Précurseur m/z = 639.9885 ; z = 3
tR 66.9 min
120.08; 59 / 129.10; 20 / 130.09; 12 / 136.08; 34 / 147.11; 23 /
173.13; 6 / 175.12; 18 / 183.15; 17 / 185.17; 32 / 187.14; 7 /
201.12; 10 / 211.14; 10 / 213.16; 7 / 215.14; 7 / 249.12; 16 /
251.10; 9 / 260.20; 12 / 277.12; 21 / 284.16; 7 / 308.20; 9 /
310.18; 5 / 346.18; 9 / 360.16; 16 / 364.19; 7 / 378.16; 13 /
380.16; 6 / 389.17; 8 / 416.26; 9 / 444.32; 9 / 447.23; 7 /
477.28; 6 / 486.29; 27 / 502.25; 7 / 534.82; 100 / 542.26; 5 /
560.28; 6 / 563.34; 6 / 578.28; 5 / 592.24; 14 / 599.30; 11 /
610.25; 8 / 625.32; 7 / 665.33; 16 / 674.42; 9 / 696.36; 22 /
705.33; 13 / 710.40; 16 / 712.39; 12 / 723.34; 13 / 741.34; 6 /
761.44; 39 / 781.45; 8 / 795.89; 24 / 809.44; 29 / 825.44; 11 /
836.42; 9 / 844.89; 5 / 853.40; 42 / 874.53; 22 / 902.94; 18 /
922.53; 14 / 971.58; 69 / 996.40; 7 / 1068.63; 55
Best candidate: IVDNFPGQSIDFFGALR with a sodium ion in place of a proton (+21.982 Da) (unlocalised) (confidence 90%)
Neutral mass: 1916.944 Da
Fragment ions:
120.08 → F immonium
175.12 → y1+
185.17 → a2+
213.16 → b2+
310.18 → b3-H2O+
416.26 → y4+
563.34 → y5+
665.33 → y12++
710.40 → y6+
795.89 → y14++
844.89 → y15-NH3++
853.40 → y15++
902.94 → y16++

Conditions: Digestion of the proteins employed trypsin. The experiment used HCD for fragmentation.